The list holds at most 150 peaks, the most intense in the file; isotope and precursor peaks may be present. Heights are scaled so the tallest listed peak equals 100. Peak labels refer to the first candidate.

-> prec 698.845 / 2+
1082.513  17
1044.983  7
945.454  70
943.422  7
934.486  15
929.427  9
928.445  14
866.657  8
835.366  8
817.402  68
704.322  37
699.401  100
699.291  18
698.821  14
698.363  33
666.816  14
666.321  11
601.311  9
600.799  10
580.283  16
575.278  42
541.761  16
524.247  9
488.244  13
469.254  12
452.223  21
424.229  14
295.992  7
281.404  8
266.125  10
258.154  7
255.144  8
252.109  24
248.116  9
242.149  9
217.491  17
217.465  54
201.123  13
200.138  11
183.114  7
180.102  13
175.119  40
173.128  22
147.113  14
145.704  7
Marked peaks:
y1 175.119
y4 488.244
y5 575.278
y6 704.322
y7 817.402
y8 945.454
y9 1082.513
y9^2 541.761
b2 201.123
b4 452.223
b5 580.283
y8-17 928.445
b2-18 183.114
a2 173.128
a4 424.229
int QI 242.149
int NH 252.109
int HQ 266.125
Putative peptide: SINHQIESPSER
Posterior probability: 99%
Modified residues: none; Calculated monoisotopic mass: 1395.6743 Da; Backbone bonds with an ion: 8 of 11; Protein match: LIM and calponin homology domains-containing protein 1 (LIMCH1, Q9UPQ0)

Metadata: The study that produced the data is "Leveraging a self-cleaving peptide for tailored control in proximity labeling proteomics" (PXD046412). The sample was taken from Homo sapiens. Experimental condition: material: cells; extract: streptavidin pull-down of biotinylated proteins. The proteins were cleaved with trypsin. Instrument for these spectra: Q Exactive HF. Processing: isotope clusters collapsed and converted to charge 1; other peaks left as measured.